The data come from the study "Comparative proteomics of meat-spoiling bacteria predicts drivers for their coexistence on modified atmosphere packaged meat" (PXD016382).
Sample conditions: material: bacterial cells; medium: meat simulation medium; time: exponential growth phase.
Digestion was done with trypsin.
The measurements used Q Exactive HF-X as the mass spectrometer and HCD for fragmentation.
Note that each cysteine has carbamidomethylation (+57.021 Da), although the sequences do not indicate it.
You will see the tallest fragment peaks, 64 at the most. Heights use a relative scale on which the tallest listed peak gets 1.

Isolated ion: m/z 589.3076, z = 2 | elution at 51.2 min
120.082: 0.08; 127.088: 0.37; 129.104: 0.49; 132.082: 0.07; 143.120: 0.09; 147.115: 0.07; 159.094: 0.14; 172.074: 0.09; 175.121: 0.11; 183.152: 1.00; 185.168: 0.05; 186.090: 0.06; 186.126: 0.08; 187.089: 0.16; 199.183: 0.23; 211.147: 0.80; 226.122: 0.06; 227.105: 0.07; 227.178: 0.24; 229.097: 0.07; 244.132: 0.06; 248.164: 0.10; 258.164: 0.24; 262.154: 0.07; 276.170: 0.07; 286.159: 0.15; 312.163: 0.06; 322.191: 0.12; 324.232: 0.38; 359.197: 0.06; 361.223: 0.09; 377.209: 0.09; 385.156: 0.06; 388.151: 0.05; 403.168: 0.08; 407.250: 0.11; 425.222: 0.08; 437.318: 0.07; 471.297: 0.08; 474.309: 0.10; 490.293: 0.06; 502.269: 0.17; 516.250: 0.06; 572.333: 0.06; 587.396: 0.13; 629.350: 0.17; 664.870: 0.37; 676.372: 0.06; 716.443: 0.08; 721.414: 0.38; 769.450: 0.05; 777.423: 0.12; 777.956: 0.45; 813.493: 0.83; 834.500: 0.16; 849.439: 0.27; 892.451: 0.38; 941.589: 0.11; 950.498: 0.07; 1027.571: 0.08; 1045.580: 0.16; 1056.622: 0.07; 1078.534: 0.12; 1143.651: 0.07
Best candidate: VWDTWIETK
Est. probability: 0.90
Other contenders: none
Share of listed intensity explained: 19%
Backbone bonds with an ion: 8 of 8
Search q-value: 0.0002
Taxon: Carnobacterium maltaromaticum
Order taken from the database: none
Assigned peaks: y1-H2O (129.10) | y1 (147.12) | Imm-W (159.09) | y2 (248.16) | a2 (258.16) | b2 (286.16) | y3-H2O (359.20) | y3 (377.21) | y4 (490.29) | y5 (676.37) | y6 (777.42) | y7 (892.45) | y8 (1078.53)